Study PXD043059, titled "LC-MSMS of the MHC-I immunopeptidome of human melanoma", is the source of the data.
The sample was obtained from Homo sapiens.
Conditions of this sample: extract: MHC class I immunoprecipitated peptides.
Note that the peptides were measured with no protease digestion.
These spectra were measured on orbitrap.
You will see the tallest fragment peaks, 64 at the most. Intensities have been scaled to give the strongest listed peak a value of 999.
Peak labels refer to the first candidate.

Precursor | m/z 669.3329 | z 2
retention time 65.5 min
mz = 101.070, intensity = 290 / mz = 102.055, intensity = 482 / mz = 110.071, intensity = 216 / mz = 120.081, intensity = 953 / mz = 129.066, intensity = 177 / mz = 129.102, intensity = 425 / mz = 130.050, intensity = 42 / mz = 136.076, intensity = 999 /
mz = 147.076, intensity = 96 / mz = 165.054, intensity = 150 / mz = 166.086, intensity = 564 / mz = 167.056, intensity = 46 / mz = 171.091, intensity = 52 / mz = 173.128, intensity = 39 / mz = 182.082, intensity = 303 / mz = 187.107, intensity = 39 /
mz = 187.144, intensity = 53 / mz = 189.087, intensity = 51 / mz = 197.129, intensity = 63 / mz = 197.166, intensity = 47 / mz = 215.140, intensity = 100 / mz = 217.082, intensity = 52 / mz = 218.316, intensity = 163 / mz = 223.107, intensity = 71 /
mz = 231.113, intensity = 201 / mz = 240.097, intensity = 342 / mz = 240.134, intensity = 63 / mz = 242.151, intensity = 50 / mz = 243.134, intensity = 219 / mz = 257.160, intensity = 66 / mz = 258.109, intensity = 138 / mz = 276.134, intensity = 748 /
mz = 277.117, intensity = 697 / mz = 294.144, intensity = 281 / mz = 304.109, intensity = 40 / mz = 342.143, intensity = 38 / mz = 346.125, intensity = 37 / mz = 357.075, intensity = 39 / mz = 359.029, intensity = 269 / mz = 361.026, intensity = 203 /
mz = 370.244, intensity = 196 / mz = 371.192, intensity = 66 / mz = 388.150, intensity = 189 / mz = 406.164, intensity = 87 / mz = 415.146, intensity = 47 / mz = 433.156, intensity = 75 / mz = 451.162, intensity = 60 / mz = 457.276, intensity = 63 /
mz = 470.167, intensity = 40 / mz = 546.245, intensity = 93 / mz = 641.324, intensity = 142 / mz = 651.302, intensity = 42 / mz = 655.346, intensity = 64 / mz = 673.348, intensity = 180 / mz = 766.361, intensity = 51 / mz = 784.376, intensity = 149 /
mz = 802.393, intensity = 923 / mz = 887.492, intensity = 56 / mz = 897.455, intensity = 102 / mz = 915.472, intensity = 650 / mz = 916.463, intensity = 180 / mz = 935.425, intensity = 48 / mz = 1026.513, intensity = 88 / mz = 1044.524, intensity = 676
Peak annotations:
mz,ion
101.07,Imm-Q
102.06,Imm-E
120.08,Imm-F
166.09,y_1
189.09,SE-CO internal
215.14,EL-CO internal
217.08,SE internal
240.10,EQ-H2O internal
240.13,b_2-NH3
242.15,QL internal
243.13,EL internal
257.16,b_2
258.11,EQ internal
276.13,y_2-H2O
277.12,y_2-NH3
294.14,y_2
346.13,SEE internal
370.24,b_3
371.19,LEQ internal
406.16,y_3-NH3
433.16,SSEE internal
457.28,b_4
655.35,b_6-H2O
673.35,b_6
784.38,b_7-H2O
802.39,b_7
915.47,b_8
1026.51,b_9-H2O
1044.52,b_9
Plausible peptides:
1) KQLSSEELEQF - 99%
Modifications: none | Formula: C58H92N14O22 | Theoretical neutral mass: 1336.6511 Da | Mass error: +0.1 ppm | Observed mass: 1336.651 Da | Order not shown by the fragments: K1-Q2, S5-E6